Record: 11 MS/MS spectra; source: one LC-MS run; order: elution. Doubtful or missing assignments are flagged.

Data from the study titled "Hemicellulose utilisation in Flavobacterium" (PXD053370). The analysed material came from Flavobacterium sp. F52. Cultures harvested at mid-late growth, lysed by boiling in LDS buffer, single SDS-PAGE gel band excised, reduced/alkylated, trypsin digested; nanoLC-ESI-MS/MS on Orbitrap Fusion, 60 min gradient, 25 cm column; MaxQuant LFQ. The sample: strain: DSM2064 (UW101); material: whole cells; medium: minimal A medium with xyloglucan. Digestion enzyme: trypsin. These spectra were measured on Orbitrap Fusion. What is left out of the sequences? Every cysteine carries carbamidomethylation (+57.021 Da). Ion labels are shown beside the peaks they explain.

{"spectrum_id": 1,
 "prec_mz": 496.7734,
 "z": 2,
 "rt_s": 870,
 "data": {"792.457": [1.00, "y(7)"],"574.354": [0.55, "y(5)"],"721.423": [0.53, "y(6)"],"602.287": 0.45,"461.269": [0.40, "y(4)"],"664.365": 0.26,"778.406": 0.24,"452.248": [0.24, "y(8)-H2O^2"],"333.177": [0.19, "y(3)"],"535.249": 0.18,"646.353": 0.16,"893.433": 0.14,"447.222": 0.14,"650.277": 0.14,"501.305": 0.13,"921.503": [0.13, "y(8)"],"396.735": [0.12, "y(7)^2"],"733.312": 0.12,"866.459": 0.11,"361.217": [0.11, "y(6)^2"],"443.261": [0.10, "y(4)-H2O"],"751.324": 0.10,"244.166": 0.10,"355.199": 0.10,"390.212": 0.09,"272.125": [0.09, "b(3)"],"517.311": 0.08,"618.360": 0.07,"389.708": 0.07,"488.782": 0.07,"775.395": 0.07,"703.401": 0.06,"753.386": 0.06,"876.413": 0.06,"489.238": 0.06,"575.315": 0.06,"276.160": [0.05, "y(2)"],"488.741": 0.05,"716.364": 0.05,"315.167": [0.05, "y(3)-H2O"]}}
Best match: AEAFLKGEK
Confidence: 99%
Close rivals: none close
Modifications: none

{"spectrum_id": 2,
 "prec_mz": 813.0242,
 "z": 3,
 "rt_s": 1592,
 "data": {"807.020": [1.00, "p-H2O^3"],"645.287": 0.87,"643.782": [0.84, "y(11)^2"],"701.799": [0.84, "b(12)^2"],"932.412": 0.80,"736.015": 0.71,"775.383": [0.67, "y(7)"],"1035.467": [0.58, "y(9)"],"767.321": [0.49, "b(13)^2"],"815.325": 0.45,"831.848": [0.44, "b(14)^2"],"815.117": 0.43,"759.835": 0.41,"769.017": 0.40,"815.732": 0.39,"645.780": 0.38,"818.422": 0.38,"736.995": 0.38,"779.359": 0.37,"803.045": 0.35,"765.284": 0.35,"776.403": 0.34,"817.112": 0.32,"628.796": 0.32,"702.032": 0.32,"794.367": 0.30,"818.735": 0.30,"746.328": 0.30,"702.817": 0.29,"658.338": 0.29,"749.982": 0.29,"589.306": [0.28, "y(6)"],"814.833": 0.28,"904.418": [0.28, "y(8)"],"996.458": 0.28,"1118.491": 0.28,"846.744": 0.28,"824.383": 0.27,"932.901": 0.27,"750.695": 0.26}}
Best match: MAEDKNYLADHNMEWNGGSVR
Confidence: 90%
Close rivals: none close
Modifications: none

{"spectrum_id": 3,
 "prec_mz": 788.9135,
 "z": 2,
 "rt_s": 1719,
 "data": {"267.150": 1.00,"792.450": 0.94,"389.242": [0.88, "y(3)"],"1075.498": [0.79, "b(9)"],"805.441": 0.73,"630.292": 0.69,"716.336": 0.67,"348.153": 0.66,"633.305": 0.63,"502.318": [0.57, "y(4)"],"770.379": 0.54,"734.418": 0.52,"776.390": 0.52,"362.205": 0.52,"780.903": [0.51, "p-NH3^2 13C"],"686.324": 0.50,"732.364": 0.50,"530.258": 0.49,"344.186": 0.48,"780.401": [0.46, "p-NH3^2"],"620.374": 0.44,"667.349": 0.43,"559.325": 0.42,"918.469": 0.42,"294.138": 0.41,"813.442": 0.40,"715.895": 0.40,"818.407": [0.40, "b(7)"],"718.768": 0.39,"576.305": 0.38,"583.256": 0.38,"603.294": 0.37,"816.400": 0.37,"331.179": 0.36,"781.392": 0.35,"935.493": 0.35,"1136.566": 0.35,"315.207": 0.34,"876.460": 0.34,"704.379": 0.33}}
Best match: KAELFNDQEILEK
Confidence: 90%
Close rivals: none close
Modifications: none

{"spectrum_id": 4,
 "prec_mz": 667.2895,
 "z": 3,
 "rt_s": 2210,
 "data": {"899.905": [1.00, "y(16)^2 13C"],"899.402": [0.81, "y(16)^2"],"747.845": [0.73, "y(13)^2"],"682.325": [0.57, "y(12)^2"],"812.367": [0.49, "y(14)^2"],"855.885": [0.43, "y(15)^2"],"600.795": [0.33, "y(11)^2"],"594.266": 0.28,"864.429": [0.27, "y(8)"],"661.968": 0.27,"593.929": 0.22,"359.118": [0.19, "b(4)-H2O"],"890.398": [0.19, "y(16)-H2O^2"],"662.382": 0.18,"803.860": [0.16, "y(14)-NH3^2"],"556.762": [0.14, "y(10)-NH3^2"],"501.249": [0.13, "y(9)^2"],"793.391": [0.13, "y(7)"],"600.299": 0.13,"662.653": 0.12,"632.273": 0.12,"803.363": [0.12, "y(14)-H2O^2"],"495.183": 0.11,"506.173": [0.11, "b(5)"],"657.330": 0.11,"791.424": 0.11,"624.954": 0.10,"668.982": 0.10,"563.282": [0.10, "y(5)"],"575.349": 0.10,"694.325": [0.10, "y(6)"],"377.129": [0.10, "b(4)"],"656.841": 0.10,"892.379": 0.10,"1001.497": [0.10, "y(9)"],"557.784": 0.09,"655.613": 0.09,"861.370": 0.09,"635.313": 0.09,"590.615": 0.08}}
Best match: SDSSEMYAQHAVMGMLDK
Confidence: 99%
Close rivals: none close
Modifications: none

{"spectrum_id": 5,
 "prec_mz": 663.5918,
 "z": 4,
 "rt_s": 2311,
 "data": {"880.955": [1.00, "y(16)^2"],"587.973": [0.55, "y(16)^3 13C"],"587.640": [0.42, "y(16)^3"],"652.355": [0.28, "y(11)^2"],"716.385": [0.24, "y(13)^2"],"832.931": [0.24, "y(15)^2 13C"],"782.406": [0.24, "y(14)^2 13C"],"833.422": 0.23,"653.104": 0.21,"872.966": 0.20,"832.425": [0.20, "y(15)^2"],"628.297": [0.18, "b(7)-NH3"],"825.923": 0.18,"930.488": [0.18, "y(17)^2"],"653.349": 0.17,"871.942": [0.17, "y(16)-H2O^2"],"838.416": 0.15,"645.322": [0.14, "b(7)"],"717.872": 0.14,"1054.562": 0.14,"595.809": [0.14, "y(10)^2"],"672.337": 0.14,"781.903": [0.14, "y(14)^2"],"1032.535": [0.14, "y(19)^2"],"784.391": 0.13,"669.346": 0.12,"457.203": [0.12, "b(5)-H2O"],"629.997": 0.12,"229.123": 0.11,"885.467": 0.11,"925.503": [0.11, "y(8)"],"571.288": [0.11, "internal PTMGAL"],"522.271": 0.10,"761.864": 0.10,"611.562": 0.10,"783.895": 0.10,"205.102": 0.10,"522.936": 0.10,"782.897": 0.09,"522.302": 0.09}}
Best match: TANSTIGFVPTMGALHQGHLALMQR
Confidence: 90%
Close rivals: none close
Modifications: none
Source protein: Pantothenate synthetase (panC, A0AAC9CZL6)

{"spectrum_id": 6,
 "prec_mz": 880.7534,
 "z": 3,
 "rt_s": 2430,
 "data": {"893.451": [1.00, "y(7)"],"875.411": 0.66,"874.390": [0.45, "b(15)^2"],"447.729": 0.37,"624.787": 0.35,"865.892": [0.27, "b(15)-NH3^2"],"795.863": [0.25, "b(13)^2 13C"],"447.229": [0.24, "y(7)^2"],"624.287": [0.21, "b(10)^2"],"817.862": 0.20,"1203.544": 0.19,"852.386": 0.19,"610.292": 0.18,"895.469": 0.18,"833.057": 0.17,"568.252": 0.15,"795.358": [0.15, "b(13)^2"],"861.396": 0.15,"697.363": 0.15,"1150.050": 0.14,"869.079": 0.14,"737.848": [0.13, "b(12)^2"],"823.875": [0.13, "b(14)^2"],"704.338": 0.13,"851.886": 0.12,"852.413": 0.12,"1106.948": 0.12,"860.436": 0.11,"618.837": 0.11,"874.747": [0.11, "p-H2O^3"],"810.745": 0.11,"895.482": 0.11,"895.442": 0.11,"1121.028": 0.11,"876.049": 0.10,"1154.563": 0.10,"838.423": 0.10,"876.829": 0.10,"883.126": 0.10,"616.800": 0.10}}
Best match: LQDYNHFSEIINDGTPIVM[+15.9949]FDR
Confidence: 60%
Close rivals: none close

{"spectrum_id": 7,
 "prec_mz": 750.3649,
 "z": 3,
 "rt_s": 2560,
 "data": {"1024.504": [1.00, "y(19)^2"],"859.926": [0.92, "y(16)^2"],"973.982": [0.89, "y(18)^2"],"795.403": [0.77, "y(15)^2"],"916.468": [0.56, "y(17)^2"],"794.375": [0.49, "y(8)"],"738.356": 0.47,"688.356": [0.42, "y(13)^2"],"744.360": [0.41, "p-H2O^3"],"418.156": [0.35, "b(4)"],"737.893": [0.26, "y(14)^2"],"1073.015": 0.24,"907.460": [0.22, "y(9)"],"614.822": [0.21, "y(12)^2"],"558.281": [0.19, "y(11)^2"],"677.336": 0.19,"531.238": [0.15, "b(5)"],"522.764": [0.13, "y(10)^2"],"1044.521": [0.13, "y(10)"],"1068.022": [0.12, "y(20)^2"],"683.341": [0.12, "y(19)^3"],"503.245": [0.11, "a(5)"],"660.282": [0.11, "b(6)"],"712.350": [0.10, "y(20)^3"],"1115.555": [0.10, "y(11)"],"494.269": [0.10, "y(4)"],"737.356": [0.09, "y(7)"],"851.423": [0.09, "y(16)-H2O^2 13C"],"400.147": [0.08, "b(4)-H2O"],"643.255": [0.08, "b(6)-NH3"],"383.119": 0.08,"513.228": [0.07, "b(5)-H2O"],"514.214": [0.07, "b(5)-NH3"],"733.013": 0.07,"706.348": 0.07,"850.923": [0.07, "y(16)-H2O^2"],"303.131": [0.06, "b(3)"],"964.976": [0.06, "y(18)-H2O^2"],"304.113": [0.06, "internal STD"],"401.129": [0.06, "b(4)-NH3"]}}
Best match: NSTDLEDVFLAHIGGADTFAR
Confidence: 99%
Close rivals: none close
Modifications: none
Source protein: Xylose isomerase (xylA, A0A444VT62)

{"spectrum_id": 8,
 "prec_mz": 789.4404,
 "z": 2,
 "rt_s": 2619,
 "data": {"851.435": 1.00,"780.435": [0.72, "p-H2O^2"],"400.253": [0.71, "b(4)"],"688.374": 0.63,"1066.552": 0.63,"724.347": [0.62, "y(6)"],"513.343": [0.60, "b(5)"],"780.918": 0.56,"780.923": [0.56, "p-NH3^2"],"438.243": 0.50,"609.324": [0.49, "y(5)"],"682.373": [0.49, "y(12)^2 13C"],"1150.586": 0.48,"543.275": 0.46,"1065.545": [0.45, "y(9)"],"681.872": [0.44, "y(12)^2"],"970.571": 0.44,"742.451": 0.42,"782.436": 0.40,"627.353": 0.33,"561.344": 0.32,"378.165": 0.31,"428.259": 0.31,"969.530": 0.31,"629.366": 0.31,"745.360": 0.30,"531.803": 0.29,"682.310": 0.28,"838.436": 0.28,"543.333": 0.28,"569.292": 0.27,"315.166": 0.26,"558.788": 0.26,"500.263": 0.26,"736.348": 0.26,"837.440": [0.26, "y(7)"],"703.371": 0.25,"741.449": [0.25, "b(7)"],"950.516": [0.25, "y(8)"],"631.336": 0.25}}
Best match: KSLALDLLDVFDTK
Confidence: 99%
Close rivals: none close
Modifications: none

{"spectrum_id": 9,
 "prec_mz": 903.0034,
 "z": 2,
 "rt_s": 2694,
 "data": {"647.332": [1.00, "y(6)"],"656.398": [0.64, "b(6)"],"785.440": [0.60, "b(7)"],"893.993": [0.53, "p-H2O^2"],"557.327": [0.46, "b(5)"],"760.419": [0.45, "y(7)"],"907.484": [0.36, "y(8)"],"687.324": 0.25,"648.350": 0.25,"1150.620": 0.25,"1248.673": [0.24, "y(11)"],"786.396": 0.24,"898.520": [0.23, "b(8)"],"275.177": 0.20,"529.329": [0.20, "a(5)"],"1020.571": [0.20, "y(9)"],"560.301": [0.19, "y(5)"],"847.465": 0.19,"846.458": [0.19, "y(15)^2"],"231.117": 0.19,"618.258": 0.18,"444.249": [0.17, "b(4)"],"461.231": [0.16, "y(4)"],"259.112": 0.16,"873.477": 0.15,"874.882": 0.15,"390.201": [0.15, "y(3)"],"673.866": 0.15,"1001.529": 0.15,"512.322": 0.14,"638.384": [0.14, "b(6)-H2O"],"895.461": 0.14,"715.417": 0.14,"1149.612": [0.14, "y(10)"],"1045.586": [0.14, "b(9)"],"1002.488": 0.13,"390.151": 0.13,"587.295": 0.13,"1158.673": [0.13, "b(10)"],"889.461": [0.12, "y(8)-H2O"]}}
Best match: LKSDLVELFLSVADQK
Confidence: 99%
Close rivals: none close
Modifications: none
Source protein: Phosphoribosylamine--glycine ligase (purD, A0A444W1U9)

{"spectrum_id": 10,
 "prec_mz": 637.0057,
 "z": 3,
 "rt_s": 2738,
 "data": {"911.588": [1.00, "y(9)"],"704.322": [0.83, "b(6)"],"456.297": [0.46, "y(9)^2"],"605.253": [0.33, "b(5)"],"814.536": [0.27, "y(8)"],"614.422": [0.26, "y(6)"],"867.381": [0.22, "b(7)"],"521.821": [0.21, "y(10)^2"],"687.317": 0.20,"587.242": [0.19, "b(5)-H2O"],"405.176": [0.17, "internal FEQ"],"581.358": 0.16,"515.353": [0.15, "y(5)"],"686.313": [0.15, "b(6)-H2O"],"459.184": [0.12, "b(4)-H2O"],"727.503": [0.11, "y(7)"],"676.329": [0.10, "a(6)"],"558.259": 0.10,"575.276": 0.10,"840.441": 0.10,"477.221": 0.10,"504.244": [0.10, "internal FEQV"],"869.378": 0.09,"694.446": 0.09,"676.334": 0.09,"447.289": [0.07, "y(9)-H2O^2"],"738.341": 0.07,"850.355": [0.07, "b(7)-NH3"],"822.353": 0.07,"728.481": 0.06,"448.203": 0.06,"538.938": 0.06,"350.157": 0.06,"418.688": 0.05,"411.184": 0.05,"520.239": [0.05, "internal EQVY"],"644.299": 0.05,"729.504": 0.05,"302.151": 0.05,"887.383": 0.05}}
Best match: EAFEQVYMPSLVALIAK
Confidence: 99%
Close rivals: none close
Modifications: none

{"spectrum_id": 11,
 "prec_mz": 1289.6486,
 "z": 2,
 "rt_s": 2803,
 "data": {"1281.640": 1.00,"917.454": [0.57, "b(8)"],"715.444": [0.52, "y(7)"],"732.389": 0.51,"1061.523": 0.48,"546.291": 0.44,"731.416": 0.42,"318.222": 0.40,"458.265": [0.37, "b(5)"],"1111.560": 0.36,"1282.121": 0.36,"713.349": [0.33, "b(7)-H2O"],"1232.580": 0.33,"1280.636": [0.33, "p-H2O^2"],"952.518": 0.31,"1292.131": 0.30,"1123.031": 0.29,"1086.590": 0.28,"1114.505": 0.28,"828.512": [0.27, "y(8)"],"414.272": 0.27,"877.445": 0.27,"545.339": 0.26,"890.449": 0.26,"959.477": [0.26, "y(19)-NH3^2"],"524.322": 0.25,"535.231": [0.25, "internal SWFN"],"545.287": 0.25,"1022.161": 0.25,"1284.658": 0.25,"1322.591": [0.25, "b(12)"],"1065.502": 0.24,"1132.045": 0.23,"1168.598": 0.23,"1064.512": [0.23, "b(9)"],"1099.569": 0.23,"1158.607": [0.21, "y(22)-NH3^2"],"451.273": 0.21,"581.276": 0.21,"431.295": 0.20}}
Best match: SSALVWSWFNGSEGGNALADVILGK
Confidence: 90%
Close rivals: none close
Modifications: none